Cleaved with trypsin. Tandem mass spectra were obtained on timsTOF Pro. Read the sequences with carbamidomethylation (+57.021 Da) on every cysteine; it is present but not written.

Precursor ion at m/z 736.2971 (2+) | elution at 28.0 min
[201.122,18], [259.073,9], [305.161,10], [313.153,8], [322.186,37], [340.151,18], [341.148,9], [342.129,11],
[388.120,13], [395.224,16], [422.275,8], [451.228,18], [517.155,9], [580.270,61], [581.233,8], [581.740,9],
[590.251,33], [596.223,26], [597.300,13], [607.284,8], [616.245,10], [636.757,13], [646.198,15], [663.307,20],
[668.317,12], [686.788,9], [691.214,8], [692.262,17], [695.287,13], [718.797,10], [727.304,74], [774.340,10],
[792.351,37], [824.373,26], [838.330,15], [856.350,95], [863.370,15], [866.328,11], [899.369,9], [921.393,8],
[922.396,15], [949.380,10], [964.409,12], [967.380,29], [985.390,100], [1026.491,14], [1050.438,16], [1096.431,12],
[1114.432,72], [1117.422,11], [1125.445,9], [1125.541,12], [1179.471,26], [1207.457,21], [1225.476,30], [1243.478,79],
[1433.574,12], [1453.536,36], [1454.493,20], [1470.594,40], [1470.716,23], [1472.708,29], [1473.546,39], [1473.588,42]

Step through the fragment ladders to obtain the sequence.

From precursor m/z 736.2971 and charge 2+, the neutral mass comes to 1470.580 Da.

y-ion series, C-terminus onward, starting at 19.018 (water plus a proton):
y2 322.186: +303.168 = a gap that may be F + R (this step gives no order)
y3 451.228: +129.042 = E
y4 580.270: +129.042 = E
y5 727.304: +147.034 = M(+15.99)
y6 856.350: +129.046 = E
y7 985.390: +129.040 = E
y8 1114.432: +129.042 = E
y9 1243.478: +129.046 = E
Remainder from the last y ion to MH+: 228.11 = a gap that may be D + L/I, or E + V, or M + P (this step gives no order)

These steps get as far as {228.11}EEEEM[+15.9949]EE{303.168}, leaving the gaps open.

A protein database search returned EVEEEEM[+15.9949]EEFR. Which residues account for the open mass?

228.11 = EV (calculated 228.111)
303.168 = FR (calculated 303.170)
Total: 1470.582 Da calculated, 1470.580 Da from the precursor.

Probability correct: 0.99
Interpreted peaks: {"201.122": "a_2", "305.161": "y_2-NH3", "322.186": "y_2", "340.151": "b_3-H2O", "451.228": "y_3", "580.270": "y_4", "616.245": "b_5", "663.307": "y_5-CH4SO", "727.304": "y_5", "792.351": "y_6-CH4SO", "838.330": "y_6-H2O", "856.350": "y_6", "921.393": "y_7-CH4SO", "967.380": "y_7-H2O", "985.390": "y_7", "1050.438": "y_8-CH4SO", "1096.431": "y_8-H2O", "1114.432": "y_8", "1179.471": "y_9-CH4SO", "1243.478": "y_9"}